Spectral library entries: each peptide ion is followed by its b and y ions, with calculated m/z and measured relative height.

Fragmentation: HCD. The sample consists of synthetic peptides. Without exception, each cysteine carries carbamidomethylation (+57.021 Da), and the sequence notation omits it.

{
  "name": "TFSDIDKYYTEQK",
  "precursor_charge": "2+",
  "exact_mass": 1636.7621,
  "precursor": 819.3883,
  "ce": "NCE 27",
  "peakList": [[147.11, 21, "y1"], [249.12, 42, "b2"], [275.17, 33, "y2"], [336.16, 8, "b3"], [404.21, 9, "y3"], [451.18, 36, "b4"], [505.26, 26, "y4"], [537.76, 2, "y8++"], [564.27, 13, "b5"], [594.30, 9, "y9++"], [651.81, 13, "y10++"], [668.33, 24, "y5"], [679.29, 16, "b6"], [695.33, 100, "y11++"], [746.34, 2, "b12++"], [768.86, 24, "y12++"], [807.39, 7, "b7"], [831.39, 39, "y6"], [959.48, 31, "y7"], [970.45, 19, "b8"], [1074.51, 52, "y8"], [1133.52, 18, "b9"], [1187.59, 18, "y9"], [1234.56, 9, "b10"], [1302.62, 12, "y10"], [1363.61, 19, "b11"], [1389.65, 39, "y11"], [1491.66, 5, "b12"]]
}

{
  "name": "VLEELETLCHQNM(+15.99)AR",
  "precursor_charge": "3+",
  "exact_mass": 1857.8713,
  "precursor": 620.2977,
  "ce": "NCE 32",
  "peakList": [[175.12, 10, "y1"], [213.16, 49, "b2"], [246.16, 6, "y2"], [342.20, 7, "b3"], [386.68, 6, "y6++"], [393.19, 2, "y3"], [466.69, 16, "y7++"], [471.24, 2, "b4"], [507.23, 12, "y4"], [523.24, 13, "y8++"], [573.76, 34, "y9++"], [635.29, 18, "y5"], [638.28, 35, "y10++"], [694.82, 44, "y11++"], [759.35, 42, "y12++"], [772.35, 23, "y6"], [823.87, 100, "y13++"], [880.41, 26, "y14++"], [932.38, 34, "y7"], [1045.47, 12, "y8"], [1146.51, 14, "y9"], [1275.56, 6, "y10"]]
}

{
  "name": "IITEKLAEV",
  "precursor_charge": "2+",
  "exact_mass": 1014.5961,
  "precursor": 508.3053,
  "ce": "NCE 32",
  "peakList": [[118.09, 18, "y1"], [227.18, 43, "b2"], [247.13, 3, "y2"], [318.17, 1, "y3"], [328.22, 3, "b3"], [431.25, 3, "y4"], [457.27, 2, "b4"], [559.34, 25, "y5"], [585.36, 11, "b5"], [688.39, 12, "y6"], [698.44, 6, "b6"], [769.48, 6, "b7"], [789.44, 100, "y7"], [898.52, 5, "b8"], [902.52, 15, "y8"]]
}

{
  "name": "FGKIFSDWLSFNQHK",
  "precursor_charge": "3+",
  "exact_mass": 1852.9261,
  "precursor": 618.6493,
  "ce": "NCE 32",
  "peakList": [[147.11, 9, "y1"], [205.10, 2, "b2"], [284.17, 17, "y2"], [333.19, 10, "b3"], [337.17, 7, "y5++"], [380.69, 16, "y6++"], [398.21, 2, "b7++"], [412.23, 3, "y3"], [437.23, 6, "y7++"], [446.28, 17, "b4"], [491.25, 8, "b8++"], [526.27, 18, "y4"], [530.27, 5, "y8++"], [547.79, 1, "b9++"], [587.79, 2, "y9++"], [591.30, 4, "b10++"], [593.34, 7, "b5"], [631.30, 5, "y10++"], [673.34, 23, "y5"], [680.38, 4, "b6"], [704.84, 6, "y11++"], [760.37, 100, "y6"], [761.38, 43, "y12++"], [795.40, 33, "b7"], [825.43, 1, "y13++"], [853.94, 3, "y14++"], [854.42, 5, "b14++"], [873.46, 28, "y7"], [981.48, 27, "b8"], [1059.54, 4, "y8"], [1094.57, 2, "b9"], [1174.56, 3, "y9"], [1181.60, 1, "b10"], [1261.60, 4, "y10"], [1408.66, 1, "y11"]]
}

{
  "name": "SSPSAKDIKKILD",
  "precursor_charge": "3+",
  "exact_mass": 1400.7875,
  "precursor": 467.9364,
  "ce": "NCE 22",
  "peakList": [[134.04, 2, "y1"], [175.07, 22, "b2"], [365.25, 37, "y6++"], [522.33, 1, "y9++"], [565.84, 5, "y10++"], [614.37, 100, "y11++"], [616.40, 1, "y5"], [634.88, 2, "b12++"], [657.89, 2, "y12++"], [673.32, 11, "b7"]]
}

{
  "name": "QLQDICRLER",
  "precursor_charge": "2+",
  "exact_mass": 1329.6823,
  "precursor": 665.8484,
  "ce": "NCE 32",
  "peakList": [[175.12, 100, "y1"], [242.15, 13, "b2"], [423.73, 82, "y6++"], [481.25, 7, "y7++"], [485.24, 10, "b4"], [601.82, 13, "y9++"], [846.46, 15, "y6"], [961.49, 12, "y7"], [1089.55, 11, "y8"], [1156.58, 36, "b9"]]
}

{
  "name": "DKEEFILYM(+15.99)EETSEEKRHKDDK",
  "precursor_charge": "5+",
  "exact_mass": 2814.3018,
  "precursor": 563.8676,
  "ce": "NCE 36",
  "peakList": [[147.11, 100, "y1"], [189.09, 8, "y3++"], [244.13, 24, "b2"], [262.14, 65, "y2"], [373.17, 15, "b3"], [377.17, 22, "y3"], [399.71, 3, "y6++"], [463.76, 12, "y7++"], [501.25, 5, "y12+++"], [502.21, 23, "b4"], [505.26, 9, "y4"], [528.28, 11, "y8++"], [544.26, 8, "y13+++"], [592.80, 8, "y9++"], [593.28, 11, "b9++"], [636.32, 28, "y10++"], [642.32, 11, "y5"], [647.63, 17, "y15+++"], [649.28, 65, "b5"], [685.32, 10, "y16+++"], [686.84, 33, "y11++"], [751.37, 33, "y12++"], [762.37, 46, "b6"], [815.89, 50, "y13++"], [875.45, 11, "b7"], [889.40, 26, "y14++"], [890.41, 13, "b21+++"]]
}

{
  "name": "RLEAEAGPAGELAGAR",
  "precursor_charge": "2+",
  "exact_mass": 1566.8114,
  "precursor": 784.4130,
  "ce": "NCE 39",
  "peakList": [[175.12, 100, "y1"], [303.18, 6, "y3"], [374.21, 16, "y4"], [399.24, 27, "b3"], [412.72, 21, "b8++"], [448.24, 9, "b9++"], [470.27, 53, "b4"], [487.30, 43, "y5"], [541.27, 6, "b11++"], [599.31, 39, "b5"], [670.35, 8, "b6"], [673.36, 7, "y7"], [727.37, 61, "b7"], [744.40, 6, "y8"], [841.45, 24, "y9"], [895.46, 9, "b9"], [898.47, 44, "y10"], [952.48, 25, "b10"], [969.51, 49, "y11"], [1081.53, 77, "b11"], [1098.55, 21, "y12"], [1169.59, 39, "y13"], [1298.63, 26, "y14"], [1411.72, 24, "y15"]]
}

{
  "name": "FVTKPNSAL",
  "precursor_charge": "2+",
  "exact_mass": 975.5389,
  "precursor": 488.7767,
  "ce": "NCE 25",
  "peakList": [[132.10, 21, "y1"], [203.14, 7, "y2"], [247.14, 44, "b2"], [348.19, 4, "b3"], [387.71, 10, "b7++"], [415.24, 1, "y8++"], [423.23, 8, "b8++"], [476.29, 1, "b4"], [501.27, 24, "y5"], [629.36, 7, "y6"], [687.38, 2, "b6"], [730.41, 100, "y7"], [774.41, 15, "b7"], [829.48, 8, "y8"], [845.45, 19, "b8"]]
}

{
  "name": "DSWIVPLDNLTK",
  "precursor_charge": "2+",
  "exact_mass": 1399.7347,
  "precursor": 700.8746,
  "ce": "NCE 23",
  "peakList": [[147.11, 1, "y1"], [389.15, 29, "b3"], [475.29, 1, "y4"], [502.23, 44, "b4"], [590.31, 2, "y5"], [599.85, 6, "y10++"], [601.30, 23, "b5"], [800.45, 100, "y7"], [899.52, 47, "y8"], [1012.60, 17, "y9"]]
}